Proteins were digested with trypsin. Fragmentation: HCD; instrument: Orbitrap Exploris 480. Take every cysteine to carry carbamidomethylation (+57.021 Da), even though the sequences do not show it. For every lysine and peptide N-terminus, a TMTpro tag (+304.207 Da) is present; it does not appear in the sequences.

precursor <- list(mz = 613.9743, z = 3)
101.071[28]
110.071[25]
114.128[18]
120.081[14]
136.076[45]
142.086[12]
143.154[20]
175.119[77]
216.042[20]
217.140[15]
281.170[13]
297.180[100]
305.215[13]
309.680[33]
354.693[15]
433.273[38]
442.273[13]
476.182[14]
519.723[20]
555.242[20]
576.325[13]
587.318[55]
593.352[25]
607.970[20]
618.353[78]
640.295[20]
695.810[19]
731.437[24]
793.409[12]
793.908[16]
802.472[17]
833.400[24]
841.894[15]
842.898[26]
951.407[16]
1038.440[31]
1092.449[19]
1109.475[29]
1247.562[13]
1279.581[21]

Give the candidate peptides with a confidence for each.
QQGLASY[+79.9663]DYVRR
Posterior probability: 99%

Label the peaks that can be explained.
y1 175.12, y4 593.35, y4++ 297.18, y5++ 354.69, y6 951.41, y7 1038.44, y7++ 519.72, y8 1109.48, y8++ 555.24, y10 1279.58, y10++ 640.30, b1 433.27, b3 618.35, b4 731.44, b5 802.47, b8 1247.56, b11++ 833.40, y4-NH3 576.33, y8-NH3 1092.45, y11-NH3++ 695.81, precursor-H2O+++ 607.97, Imm-Q 101.07, Imm-Y 136.08, Imm-Y(ph) 216.04, tag ion 305.22

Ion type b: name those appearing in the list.
b1, b3, b4, b5, b8 and b11.